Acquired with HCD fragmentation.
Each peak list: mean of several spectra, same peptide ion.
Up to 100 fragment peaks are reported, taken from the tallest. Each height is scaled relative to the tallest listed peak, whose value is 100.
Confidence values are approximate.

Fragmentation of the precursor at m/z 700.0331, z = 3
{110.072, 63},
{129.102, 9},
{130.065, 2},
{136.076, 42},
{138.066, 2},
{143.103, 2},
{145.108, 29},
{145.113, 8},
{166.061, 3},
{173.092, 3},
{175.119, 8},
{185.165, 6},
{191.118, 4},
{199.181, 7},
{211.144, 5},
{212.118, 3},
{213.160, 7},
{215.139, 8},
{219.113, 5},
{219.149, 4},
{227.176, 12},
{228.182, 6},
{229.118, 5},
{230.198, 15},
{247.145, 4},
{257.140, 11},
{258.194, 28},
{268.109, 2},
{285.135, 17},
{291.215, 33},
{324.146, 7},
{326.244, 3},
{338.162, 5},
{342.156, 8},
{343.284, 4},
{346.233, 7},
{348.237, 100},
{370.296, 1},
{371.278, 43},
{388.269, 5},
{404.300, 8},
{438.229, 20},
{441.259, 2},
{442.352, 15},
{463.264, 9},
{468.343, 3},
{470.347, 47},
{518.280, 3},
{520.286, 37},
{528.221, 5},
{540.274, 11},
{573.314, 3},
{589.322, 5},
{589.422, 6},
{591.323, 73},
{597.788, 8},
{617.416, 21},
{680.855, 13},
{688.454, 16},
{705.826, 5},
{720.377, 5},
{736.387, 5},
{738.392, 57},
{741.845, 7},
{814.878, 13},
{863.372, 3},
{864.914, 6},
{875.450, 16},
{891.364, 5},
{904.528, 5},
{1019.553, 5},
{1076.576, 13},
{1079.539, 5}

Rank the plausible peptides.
{"(itraq4)-LLVFATDDGFHFAGDGK(itraq4)": "99%"}

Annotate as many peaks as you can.
Imm-H at 110.072, whole tag at 145.108, AT internal at 173.092, LV-CO internal at 185.165, FA-CO internal at 191.118, LV internal at 213.160, FA internal at 219.113, VF-CO internal at 219.149, a1 at 230.198, VF internal at 247.145, FH-CO internal at 257.140, b1 at 258.194, FH internal at 285.135, y1 at 291.215, GFH internal at 342.156, a2 at 343.284, y2 at 348.237, b2 at 371.278, y7^2 at 438.229, a3 at 442.352, y3 at 463.264, b3 at 470.347, y4 at 520.286, y9^2 at 540.274, y5-H2O at 573.314, a4 at 589.422, y5 at 591.323, y10^2 at 597.788, b4 at 617.416, b11^2 at 680.855, b5 at 688.454, y12^2 at 705.826, y6-H2O at 720.377, y6 at 738.392, y14^2 at 814.878, y7 at 875.450, b7 at 904.528, b8 at 1019.553, b9 at 1076.576, y9 at 1079.539

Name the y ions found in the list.
y1, y2, y3, y4, y5, y6, y7, y9, y10, y12 and y14.

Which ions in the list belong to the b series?
b1, b2, b3, b4, b5, b7, b8, b9 and b11.

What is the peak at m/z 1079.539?
Assignment for m/z 1079.539: y9, i.e. the last 9 residues (GFHFAGDGK), charge 1+.